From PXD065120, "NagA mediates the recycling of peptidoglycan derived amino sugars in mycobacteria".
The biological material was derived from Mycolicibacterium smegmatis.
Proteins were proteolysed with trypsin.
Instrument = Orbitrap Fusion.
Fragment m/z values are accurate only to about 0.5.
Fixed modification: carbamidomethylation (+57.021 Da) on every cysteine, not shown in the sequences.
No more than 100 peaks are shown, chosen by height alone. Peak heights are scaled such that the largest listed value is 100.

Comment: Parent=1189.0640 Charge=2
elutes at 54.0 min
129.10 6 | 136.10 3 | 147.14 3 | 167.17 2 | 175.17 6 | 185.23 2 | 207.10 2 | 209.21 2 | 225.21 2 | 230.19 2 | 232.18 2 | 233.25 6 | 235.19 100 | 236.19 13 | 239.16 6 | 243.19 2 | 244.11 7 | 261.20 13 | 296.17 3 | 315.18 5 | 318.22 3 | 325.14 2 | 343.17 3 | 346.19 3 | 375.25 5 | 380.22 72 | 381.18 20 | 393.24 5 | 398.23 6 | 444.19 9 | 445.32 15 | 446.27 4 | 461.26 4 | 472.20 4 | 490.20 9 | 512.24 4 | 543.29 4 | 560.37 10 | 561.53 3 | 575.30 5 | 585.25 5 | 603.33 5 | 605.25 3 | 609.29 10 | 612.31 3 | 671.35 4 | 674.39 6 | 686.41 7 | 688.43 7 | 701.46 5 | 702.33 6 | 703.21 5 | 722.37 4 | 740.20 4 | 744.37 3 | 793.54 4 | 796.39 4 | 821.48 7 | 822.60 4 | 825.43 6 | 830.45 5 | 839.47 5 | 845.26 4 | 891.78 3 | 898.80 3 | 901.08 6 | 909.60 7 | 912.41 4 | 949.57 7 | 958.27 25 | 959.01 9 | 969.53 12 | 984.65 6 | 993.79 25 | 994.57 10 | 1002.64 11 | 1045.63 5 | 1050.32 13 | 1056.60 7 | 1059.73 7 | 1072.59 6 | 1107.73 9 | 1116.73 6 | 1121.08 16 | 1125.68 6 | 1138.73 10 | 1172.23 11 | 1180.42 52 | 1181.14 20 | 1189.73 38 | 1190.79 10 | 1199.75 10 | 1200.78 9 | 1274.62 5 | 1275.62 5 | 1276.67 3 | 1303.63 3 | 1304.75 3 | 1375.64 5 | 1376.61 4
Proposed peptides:
* HPYGGDLVYTAFSGSHQDAINK | 0.99
Mods: none
Formula: C106H153N29O34
Precursor mass error: -0.0 ppm
Intensity explained: 47%
Taxon: Mycolicibacterium smegmatis
Measured neutral mass: 2376.113 Da
Order not shown by the fragments: H1-P2, D6-V8, A11-F12, A19-I20
Peak labels:
- 147.14: y1
- 261.20: y2
- 445.32: y4
- 560.37: y5
- 688.43: y6
- 825.43: y7
- 912.41: y8
- 969.53: y9
- 1056.60: y10
- 1274.62: y12
- 1375.64: y13
- 235.19: b2
- 398.23: b3
- 512.24: b5
- 839.47: b8
- 243.19: y2-H2O
- 543.29: y5-NH3
- 671.35: y6-NH3
- 380.22: b3-H2O
- 609.29: b6-H2O
- 722.37: b7-H2O
- 821.48: b8-H2O
- 1303.63: b12-H2O
- 207.10: a2
- 1002.64: b9 or b19 2+
- 1180.42: prec-H2O 2+
- 136.10: immonium Y
- 381.18: b3-H2O M+1
- 446.27: y4 M+1
- 561.53: y5 M+1
- 822.60: b8-H2O M+1
- 1304.75: b12-H2O M+1
- 1376.61: y13 M+1